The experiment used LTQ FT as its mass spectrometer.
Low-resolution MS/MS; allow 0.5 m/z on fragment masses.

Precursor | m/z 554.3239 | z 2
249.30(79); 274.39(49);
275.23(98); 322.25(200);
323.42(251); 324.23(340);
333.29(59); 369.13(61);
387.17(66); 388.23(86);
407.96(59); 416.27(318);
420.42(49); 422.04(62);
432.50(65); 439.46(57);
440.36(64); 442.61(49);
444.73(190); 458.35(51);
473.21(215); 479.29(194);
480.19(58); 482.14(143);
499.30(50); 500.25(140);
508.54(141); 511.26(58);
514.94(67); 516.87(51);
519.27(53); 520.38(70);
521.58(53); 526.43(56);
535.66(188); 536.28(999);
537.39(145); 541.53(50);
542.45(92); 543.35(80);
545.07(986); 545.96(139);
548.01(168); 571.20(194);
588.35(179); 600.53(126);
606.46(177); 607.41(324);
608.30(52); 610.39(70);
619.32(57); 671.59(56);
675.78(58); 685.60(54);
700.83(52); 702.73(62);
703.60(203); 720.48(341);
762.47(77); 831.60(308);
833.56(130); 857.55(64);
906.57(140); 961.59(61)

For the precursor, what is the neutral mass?
It comes to 1106.633 Da, via (m/z − 1.00728) × 2.

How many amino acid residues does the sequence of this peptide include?
9 amino acid residues.

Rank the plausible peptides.
YLKDVTLQK (90%); else EPPP[+15.9949]VLAKP[+15.9949]K (5%)

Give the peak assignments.
275.23 = y2+ +QK; 588.35 = y5+ +VTL; 703.60 = y6+ +D; 831.60 = y7+ +K; 416.27 = y7++; 520.38 = b4+; 619.32 = b5+ +V; 720.48 = b6+ +T; 833.56 = b7+ +L; 961.59 = b8+ +Q; 249.30 = a2+; 388.23 = y3+ or b3-NH3+; 545.07 = prec-H2O++

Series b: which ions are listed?
b4, b5, b6, b7 and b8.

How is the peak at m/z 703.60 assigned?
The peak at m/z 703.60 is y6+: the last 6 residues (DVTLQK), charge 1+.

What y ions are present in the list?
y2, y5, y6 and y7.